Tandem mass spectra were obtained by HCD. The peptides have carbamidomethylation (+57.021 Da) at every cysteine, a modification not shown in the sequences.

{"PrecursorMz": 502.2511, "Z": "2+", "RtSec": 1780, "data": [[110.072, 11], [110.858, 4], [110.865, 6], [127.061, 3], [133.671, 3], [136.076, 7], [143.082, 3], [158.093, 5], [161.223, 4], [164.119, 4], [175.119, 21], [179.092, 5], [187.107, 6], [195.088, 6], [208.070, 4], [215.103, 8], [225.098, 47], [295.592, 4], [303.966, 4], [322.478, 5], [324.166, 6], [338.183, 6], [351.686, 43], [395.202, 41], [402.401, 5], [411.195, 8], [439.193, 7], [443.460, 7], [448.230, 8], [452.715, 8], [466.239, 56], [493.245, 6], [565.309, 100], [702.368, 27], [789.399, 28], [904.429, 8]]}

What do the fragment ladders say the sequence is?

Taking the precursor at m/z 502.2511 with its charge of 2+, we get a neutral mass of 1002.488 Da.

Starting from water plus a proton (19.018), the y series reads from the C-terminus:
y1 175.119: +156.101 = R
y2 338.183: +163.064 = Y
y3 466.239: +128.056 = Q
y4 565.309: +99.070 = V
y5 702.368: +137.059 = H
y6 789.399: +87.031 = S
y7 904.429: +115.030 = D
MH+ - last y ion: 99.07 = V

b series from the N-terminal end, starting value H+ (1.007):
b2 215.103: +214.096 = a gap (could be D + V, in either order)
b4 439.193: +224.090 = a gap (could be H + S, in either order)

Peptide: VDSHVQYR | calculated mass: 1002.488 Da.

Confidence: confident
Labelled peaks: y4 at 565.31, y3 at 466.24, int SH at 225.10, y5^2 at 351.69, y6^2 at 395.20, y6 at 789.40, y5 at 702.37, y1 at 175.12, Imm-H at 110.07, y7^2 at 452.72, b2 at 215.10, y7 at 904.43, y3-18 at 448.23, Imm-Y at 136.08, b4 at 439.19, int SHV at 324.17, p-18^2 at 493.25, y2 at 338.18, a2 at 187.11, y1-17 at 158.09